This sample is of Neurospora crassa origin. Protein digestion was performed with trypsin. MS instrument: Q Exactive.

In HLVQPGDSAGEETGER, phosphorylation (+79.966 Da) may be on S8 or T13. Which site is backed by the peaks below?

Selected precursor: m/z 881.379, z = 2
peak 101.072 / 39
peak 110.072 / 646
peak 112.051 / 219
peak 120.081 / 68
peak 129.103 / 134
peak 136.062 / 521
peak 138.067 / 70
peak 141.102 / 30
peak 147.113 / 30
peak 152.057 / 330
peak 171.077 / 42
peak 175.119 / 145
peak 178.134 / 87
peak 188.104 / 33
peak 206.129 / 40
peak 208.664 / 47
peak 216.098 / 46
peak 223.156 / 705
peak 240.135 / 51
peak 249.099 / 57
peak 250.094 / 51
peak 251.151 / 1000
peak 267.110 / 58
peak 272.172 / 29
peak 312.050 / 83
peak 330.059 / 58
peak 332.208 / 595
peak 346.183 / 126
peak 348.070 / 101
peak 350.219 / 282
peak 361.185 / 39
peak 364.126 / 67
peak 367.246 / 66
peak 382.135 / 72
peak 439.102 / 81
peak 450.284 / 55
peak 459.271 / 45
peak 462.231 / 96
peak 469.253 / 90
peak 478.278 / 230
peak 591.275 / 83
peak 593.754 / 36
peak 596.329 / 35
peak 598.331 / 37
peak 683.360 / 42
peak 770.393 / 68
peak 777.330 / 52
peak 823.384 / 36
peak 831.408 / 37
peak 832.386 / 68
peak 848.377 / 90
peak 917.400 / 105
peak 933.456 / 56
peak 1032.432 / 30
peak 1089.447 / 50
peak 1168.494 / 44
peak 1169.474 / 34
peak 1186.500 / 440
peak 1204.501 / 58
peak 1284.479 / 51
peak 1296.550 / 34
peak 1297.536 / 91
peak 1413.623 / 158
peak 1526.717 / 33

S8 is the modified position, so the peptide reads HLVQPGDS(ph)AGEETGER. The assignment to S8 agrees with y4+ at 462.231, y5+ at 591.275 and y8+ at 848.377, while the assignment to T13 does not.

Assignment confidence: very high, 99%
Peak assignments: 101.07 (imm(Q)) | 110.07 (imm(H)) | 175.12 (y1+) | 223.16 (a2+) | 251.15 (b2+) | 332.21 (b3-H2O+) | 350.22 (b3+) | 361.19 (y3+) | 450.28 (a4+) | 462.23 (y4+) | 478.28 (b4+) | 591.28 (y5+) | 593.75 (y12-H3PO4++) | 832.39 (precursor-H3PO4++) | 848.38 (y8+) | 917.40 (y9-H3PO4+) | 1032.43 (y10-H3PO4+) | 1089.45 (y11-H3PO4+) | 1186.50 (y12-H3PO4+) | 1284.48 (y12+) | 1413.62 (y14-H3PO4+) | 1526.72 (y15-H3PO4+)